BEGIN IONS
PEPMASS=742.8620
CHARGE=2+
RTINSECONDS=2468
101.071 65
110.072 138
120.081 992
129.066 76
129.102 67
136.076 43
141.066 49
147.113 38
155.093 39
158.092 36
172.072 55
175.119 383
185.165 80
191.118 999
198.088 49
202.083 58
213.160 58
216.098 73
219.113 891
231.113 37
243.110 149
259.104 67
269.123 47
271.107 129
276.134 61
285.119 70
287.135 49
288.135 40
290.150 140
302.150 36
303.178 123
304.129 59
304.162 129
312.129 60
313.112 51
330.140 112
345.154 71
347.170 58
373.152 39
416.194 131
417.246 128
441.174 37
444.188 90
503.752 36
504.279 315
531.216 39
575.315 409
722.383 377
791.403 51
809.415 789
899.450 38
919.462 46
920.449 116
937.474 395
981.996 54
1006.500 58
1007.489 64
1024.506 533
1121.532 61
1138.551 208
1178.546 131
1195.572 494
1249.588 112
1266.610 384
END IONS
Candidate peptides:
#1 AFAGNSQSFASLER [0.99]
Mods: none
Elemental formula: C64H97N19O22
Error: +2.6 ppm
Share of listed intensity explained: 86%
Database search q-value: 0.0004
Residues whose order the peaks leave open: A1-F2
Explained peaks: {"191.118": "a_2", "120.081": "immonium F", "219.113": "b_2", "809.415": "y_7", "1024.506": "y_9", "1195.572": "y_11", "575.315": "y_5", "937.474": "y_8", "1266.610": "y_12", "175.119": "y_1", "722.383": "y_6", "504.279": "y_4", "1138.551": "y_10", "243.110": "int AGN", "290.150": "b_3", "1178.546": "y_11-NH3", "304.162": "y_2", "417.246": "y_3", "920.449": "y_8-NH3", "330.140": "int NSQ", "1249.588": "y_12-NH3", "444.188": "b_5-NH3", "129.066": "int AG", "216.098": "int SQ", "259.104": "int GNS", "101.071": "immonium Q", "1007.489": "y_9-NH3", "1121.532": "y_10-NH3", "276.134": "int FAG", "312.129": "int NSQ-H2O", "1006.500": "y_9-H2O", "202.083": "int NS", "347.170": "b_4", "172.072": "int GN", "791.403": "y_7-H2O", "198.088": "int SQ-H2O", "287.135": "y_2-NH3", "919.462": "y_8-H2O", "531.216": "b_6-NH3", "158.092": "y_1-NH3", "503.752": "y_9-H2O(2+)"}

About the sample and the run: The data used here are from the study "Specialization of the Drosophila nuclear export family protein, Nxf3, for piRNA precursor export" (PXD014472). Sampled organism(s): Drosophila melanogaster. Ovaries from about 100 w1118 flies lysed in RIPA buffer, Nxf3 immunoprecipitated with an antibody on protein A/G magnetic beads, trypsin-digested on beads, analysed on a Q Exactive HF and searched with SequestHT in Proteome Discoverer 2.2. Sample conditions: strain: w1118; material: ovary; genotype: wild type (control); time: 3-5 days old; treatment: Nxf3 immunoprecipitation; extract: anti-Nxf3 immunoprecipitate, on-bead trypsin digest. The protease used was trypsin. The spectra come from Q Exactive HF, and fragmentation was by HCD.